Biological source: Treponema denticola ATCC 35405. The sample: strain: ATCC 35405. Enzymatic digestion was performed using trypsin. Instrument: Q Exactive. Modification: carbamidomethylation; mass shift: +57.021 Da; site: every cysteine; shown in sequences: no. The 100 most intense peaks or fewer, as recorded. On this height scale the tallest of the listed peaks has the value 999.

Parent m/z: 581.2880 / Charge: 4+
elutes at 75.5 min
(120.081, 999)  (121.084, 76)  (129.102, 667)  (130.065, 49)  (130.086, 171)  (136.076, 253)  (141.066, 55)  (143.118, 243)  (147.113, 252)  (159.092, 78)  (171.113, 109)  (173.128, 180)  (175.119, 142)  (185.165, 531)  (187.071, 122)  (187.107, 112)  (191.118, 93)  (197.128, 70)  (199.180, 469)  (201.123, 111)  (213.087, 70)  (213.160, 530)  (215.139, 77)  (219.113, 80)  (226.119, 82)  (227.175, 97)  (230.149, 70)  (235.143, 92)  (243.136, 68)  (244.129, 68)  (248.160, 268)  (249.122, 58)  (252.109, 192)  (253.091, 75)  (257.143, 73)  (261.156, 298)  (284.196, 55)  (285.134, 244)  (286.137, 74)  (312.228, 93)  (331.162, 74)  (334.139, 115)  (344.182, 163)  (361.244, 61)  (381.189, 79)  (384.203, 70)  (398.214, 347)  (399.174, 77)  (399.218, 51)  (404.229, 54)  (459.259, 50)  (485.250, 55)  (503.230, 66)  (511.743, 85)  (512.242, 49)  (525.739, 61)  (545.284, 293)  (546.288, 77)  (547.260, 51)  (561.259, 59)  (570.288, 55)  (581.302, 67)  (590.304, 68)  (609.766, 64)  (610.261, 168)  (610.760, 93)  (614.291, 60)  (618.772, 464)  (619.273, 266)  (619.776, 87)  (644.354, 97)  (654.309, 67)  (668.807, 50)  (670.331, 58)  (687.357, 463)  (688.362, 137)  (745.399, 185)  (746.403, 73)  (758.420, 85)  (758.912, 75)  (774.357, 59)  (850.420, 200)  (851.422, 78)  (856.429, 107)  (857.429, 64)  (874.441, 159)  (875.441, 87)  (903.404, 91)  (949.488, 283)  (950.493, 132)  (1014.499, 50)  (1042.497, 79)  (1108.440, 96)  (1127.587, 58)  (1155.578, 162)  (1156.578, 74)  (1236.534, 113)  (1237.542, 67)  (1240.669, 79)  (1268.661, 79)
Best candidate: KSDKEGEEFADVIETVFHNK
Estimated confidence: 0.99
Close rivals: -
Mods: none; Elemental formula: C102H156N26O36; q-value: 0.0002; Protein's organism: Treponema denticola; Neutral mass: 2321.123 Da
Annotation:
- 120.08: Imm-F
- 129.10: y1-18
- 618.77: b11^2+
- 398.21: y3
- 261.16: y2
- 545.28: y4
- 619.27: b11^2+ iso1
- 147.11: y1
- 745.40: y6
- 130.09: y1-17
- 610.26: b11-17^2+
- 344.18: int IET
- 874.44: y7
- 334.14: int FAD
- 1236.53: b11
- 856.43: y7-18
- 644.35: y5
- 610.76: b11-17^2+ iso1
- 903.40: b8
- 875.44: y7 iso1
- 619.78: b11^2+ iso2
- 381.19: y3-17
- 546.29: y4 iso1
- 399.17: int FHN
- 121.08: Imm-F iso1
- 331.16: b3
- 746.40: y6 iso1
- 384.20: int VFH
- 244.13: y2-17
- 1237.54: b11 iso1
- 609.77: b11-18^2+
- 857.43: y7-18 iso1
- 525.74: b9^2+
- 561.26: b10^2+
- 774.36: b7
- 485.25: int TVFH
- 570.29: b5-18
- 399.22: y3 iso1
- 459.26: b4